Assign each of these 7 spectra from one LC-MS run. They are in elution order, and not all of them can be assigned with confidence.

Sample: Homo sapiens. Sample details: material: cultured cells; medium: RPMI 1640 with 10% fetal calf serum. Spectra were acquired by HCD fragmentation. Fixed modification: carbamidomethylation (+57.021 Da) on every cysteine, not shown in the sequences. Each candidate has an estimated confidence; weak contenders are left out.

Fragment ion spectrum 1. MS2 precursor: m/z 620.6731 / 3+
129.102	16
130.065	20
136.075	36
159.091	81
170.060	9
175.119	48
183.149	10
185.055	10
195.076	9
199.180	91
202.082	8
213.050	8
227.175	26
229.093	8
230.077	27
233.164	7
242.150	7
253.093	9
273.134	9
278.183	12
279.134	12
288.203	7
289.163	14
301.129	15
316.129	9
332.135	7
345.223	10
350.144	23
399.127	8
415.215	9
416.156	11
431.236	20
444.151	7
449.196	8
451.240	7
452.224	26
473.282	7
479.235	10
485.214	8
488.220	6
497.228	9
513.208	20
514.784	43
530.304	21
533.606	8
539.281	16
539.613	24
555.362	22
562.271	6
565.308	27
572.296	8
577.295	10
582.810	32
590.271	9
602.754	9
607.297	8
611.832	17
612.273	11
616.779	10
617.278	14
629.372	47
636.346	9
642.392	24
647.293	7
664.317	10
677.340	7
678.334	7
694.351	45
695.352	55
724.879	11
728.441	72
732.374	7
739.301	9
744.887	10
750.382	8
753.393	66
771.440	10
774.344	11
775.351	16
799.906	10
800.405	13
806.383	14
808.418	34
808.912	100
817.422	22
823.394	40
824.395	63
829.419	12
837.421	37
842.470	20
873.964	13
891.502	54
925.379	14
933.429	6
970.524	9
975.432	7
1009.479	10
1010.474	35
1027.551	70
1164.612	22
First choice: LLQGGNLHGQAESPLGIR (0.99)
Molecular formula: C80H134N26O25
Order taken from the database: G5-L7, P14-L15
Assigned peaks:
* 175.12 = y1
* 199.18 = a2
* 227.18 = b2
* 229.09 = int(GGN)
* 278.18 = y5 2+
* 288.20 = y2
* 345.22 = y3
* 555.36 = y5
* 565.31 = b6-H2O
* 582.81 = y11 2+
* 642.39 = y6
* 724.88 = y14 2+
* 744.89 = y15-NH3 2+
* 753.39 = y15 2+
* 771.44 = y7
* 808.42 = y16-H2O 2+
* 808.91 = y16-NH3 2+
* 817.42 = y16 2+
* 842.47 = y8
* 873.96 = y17 2+
* 970.52 = y9
* 1027.55 = y10
* 1164.61 = y11

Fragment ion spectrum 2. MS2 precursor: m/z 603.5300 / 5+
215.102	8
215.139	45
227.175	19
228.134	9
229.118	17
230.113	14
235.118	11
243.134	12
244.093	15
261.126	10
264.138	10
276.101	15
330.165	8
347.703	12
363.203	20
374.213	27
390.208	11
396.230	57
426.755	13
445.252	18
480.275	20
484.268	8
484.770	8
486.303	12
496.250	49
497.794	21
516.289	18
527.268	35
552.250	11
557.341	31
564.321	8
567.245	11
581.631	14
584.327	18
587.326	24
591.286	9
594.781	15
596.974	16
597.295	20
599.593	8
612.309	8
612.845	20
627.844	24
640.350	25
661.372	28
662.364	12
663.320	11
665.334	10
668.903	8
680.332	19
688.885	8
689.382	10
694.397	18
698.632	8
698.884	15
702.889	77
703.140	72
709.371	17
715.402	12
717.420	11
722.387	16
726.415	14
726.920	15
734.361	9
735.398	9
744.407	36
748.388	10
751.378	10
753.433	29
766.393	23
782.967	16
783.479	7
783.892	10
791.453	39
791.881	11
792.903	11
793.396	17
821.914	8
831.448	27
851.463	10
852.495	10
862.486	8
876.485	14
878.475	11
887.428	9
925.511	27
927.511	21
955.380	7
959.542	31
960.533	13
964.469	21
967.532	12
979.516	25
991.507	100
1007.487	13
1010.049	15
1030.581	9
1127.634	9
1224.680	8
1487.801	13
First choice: GFGGSNVHIILRPNTQPPPAPAPHATLPR as its M+1 isotope (0.35) or GFGGSN[+0.9840]VHIILRPNTQPPPAPAPHATLPR (0.20) or GFGGSNVHIILRPN[+0.9840]TQPPPAPAPHATLPR (0.20) or GFGGSNVHIILRPNTQ[+0.9840]PPPAPAPHATLPR (0.15)
Assigned peaks, assuming the first:
* 347.70 = y6 2+
* 396.23 = y7 2+
* 480.28 = y9 2+
* 486.30 = y4
* 557.34 = y5
* 564.32 = y11 2+
* 612.85 = y12 2+
* 661.37 = y13 2+
* 694.40 = y6
* 715.40 = y20 3+
* 791.45 = y7
* 862.49 = y8
* 959.54 = y9
* 1030.58 = y10
* 1127.63 = y11
* 1224.68 = y12

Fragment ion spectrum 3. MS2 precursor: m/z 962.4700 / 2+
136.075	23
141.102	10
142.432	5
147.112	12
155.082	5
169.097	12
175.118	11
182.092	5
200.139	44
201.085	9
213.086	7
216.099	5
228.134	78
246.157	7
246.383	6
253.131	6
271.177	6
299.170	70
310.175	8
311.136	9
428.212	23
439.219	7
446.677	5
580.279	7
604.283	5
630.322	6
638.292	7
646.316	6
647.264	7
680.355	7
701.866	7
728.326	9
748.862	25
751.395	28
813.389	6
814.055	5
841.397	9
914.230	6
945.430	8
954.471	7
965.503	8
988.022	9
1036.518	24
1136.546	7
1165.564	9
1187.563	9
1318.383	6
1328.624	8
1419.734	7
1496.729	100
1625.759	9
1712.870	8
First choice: NLAEPAYEADVAQLEYK (0.99)
Molecular formula: C86H130N20O30
Order taken from the database: N1-L2, P5-A6, D10-V11, Q13-L14
Assigned peaks:
* 136.08 = Imm-Y
* 141.10 = int(PA-CO)
* 147.11 = y1
* 169.10 = int(PA)
* 200.14 = a2
* 201.09 = int(AE)
* 228.13 = b2
* 271.18 = a3
* 299.17 = b3
* 310.18 = y2
* 428.21 = b4
* 439.22 = y3
* 647.26 = int(PAYEAD)
* 680.36 = y5
* 748.86 = y13 2+
* 751.40 = y6
* 813.39 = y14 2+
* 965.50 = y8
* 1036.52 = y9
* 1165.56 = y10
* 1328.62 = y11
* 1496.73 = y13
* 1625.76 = y14

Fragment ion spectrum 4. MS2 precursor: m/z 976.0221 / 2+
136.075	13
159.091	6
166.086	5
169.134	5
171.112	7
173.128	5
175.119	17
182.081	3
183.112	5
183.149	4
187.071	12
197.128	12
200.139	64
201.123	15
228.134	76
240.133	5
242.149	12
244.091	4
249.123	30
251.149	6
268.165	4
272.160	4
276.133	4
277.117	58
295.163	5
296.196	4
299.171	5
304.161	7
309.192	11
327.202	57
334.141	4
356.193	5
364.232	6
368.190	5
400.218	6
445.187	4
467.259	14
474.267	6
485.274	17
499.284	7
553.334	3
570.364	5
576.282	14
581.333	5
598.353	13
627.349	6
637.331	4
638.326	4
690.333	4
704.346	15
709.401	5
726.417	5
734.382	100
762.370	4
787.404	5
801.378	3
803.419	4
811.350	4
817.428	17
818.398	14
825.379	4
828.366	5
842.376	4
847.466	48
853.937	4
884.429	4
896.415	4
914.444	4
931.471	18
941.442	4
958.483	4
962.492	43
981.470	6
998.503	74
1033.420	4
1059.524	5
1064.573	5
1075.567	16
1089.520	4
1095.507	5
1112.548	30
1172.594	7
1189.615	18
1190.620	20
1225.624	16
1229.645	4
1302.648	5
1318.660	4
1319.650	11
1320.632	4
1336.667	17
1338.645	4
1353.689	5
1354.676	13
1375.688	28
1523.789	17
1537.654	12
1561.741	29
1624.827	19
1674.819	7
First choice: NLVTGIQLNPNNHLQLY (0.99)
Molecular formula: C87H139N25O26
Order taken from the database: N1-L2, P10-N11, N12-Q15
Assigned peaks:
* 136.08 = Imm-Y
* 182.08 = y1
* 200.14 = a2
* 228.13 = b2
* 272.16 = int(TGI)
* 295.16 = y2
* 299.17 = int(GIQ)
* 309.19 = b3-H2O
* 327.20 = b3
* 356.19 = int(QLN)
* 400.22 = int(TGIQ)
* 467.26 = b5-H2O
* 485.27 = b5
* 581.33 = b6-NH3
* 598.35 = b6
* 704.35 = int(PNNHLQ)
* 726.42 = b7
* 787.40 = y6
* 853.94 = y15-NH3 2+
* 884.43 = y7-NH3
* 981.47 = y8-NH3
* 998.50 = y8
* 1095.51 = y9-NH3
* 1112.55 = y9
* 1225.62 = y10
* 1336.67 = y11-NH3
* 1353.69 = y11
* 1523.79 = y13
* 1624.83 = y14

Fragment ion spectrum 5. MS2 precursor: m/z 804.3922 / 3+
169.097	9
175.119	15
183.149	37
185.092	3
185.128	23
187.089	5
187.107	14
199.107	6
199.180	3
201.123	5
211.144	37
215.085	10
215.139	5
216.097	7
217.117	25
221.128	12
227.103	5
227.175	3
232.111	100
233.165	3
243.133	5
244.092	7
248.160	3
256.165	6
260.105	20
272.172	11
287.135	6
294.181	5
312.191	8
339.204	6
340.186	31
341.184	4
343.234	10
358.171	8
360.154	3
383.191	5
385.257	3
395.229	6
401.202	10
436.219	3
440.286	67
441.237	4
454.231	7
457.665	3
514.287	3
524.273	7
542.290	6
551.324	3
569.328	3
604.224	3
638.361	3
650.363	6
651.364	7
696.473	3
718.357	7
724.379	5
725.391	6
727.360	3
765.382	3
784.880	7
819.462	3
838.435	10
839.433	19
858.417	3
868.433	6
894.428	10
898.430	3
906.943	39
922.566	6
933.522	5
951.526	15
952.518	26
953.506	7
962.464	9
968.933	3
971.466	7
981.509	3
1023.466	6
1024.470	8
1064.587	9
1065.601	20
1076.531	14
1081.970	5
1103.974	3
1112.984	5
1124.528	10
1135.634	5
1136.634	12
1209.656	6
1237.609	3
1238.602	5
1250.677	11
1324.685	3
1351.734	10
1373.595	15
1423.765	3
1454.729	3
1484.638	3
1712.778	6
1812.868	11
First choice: CVPLEPFDEDYLNHLEPPVK (0.99)
Molecular formula: C110H163N25O34S
Order taken from the database: C1-V2, P3-L4, Y11-L12, H14-L15, P18-K20
Assigned peaks:
* 232.11 = a2
* 260.11 = b2
* 294.18 = int(PPV)
* 340.19 = int(PLE)
* 343.23 = y3
* 360.15 = int(PFD)
* 440.29 = y4
* 551.32 = y5-H2O
* 569.33 = y5
* 604.22 = int(PFDED)
* 718.36 = y12-H2O 2+
* 727.36 = y12 2+
* 784.88 = y13 2+
* 819.46 = y7
* 858.42 = y14 2+
* 898.43 = y15-NH3 2+
* 906.94 = y15 2+
* 933.52 = y8
* 962.46 = y16-H2O 2+
* 971.47 = y16 2+
* 1076.53 = y18 2+
* 1124.53 = b19-NH3 2+
* 1209.66 = y10
* 1324.69 = y11
* 1812.87 = y15

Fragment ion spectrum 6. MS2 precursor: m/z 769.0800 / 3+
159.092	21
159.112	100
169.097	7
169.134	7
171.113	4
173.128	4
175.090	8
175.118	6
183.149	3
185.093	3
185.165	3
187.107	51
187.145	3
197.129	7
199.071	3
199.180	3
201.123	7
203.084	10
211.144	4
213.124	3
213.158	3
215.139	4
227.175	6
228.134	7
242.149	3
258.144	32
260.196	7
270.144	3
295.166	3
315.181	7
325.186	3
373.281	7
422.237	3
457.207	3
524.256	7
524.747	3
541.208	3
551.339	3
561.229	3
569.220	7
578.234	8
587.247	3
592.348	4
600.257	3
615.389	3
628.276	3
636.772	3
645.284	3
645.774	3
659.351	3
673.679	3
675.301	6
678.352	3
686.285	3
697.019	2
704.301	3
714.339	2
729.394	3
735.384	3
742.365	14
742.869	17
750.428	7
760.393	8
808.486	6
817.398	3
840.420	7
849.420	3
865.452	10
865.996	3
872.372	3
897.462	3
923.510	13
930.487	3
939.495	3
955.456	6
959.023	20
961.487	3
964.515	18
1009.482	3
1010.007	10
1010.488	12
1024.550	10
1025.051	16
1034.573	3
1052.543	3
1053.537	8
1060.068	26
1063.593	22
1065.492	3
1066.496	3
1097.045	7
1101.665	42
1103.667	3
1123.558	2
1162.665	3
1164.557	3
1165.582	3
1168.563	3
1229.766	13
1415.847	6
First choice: SVAMADDSLWKPLNYQILLK (0.99)
Molecular formula: C106H169N25O30S
Order taken from the database: S1-V2, S8-L9, P12-I17, L19-K20
Assigned peaks:
* 159.09 = Imm-W
* 159.11 = a2
* 169.10 = b2-H2O
* 171.11 = int(VA)
* 173.13 = int(SL-CO)
* 175.09 = int(AM-CO)
* 183.15 = int(PL-CO)
* 187.11 = b2
* 187.15 = y3 2+
* 199.18 = int(IL-CO)
* 201.12 = int(SL)
* 203.08 = int(AM)
* 211.14 = int(PL)
* 227.18 = int(IL)
* 228.13 = int(LN)
* 242.15 = int(QI)
* 258.14 = b3
* 260.20 = y2
* 315.18 = int(WK)
* 325.19 = int(PLN)
* 373.28 = y3
* 551.34 = y9 2+
* 615.39 = y10 2+
* 729.39 = int(PLNYQI)
* 808.49 = y13 2+
* 866.00 = y14 2+
* 872.37 = b9-H2O
* 923.51 = y15 2+
* 959.02 = y16 2+
* 1024.55 = y17 2+
* 1025.05 = y17 2+ iso1
* 1060.07 = y18 2+
* 1101.67 = y9
* 1229.77 = y10
* 1415.85 = y11

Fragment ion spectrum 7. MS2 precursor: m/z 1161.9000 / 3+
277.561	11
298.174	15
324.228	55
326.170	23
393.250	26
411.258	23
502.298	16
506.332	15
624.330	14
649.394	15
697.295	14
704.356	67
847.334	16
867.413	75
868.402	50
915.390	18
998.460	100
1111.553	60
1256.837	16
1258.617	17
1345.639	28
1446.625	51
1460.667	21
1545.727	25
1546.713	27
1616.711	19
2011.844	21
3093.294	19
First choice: SIPIIPDIPIVDAQSGEDYDSFLMYSDDVLR (0.90)
Molecular formula: C156H239N35O53S
Order taken from the database: S1-P3, I5-Q14, S15-Y19, S26-D27, D28-R31
Assigned peaks:
* 298.17 = b3
* 324.23 = int(IPI)
* 326.17 = int(IPD)
* 393.25 = b4-H2O
* 411.26 = b4
* 502.30 = y4
* 506.33 = b5-H2O
* 624.33 = int(PIVDAQ)
* 649.39 = int(PIIPDI)
* 704.36 = y6
* 867.41 = y7
* 998.46 = y8
* 1111.55 = y9
* 1258.62 = y10
* 1345.64 = y11
* 1460.67 = y12
* 2011.84 = y17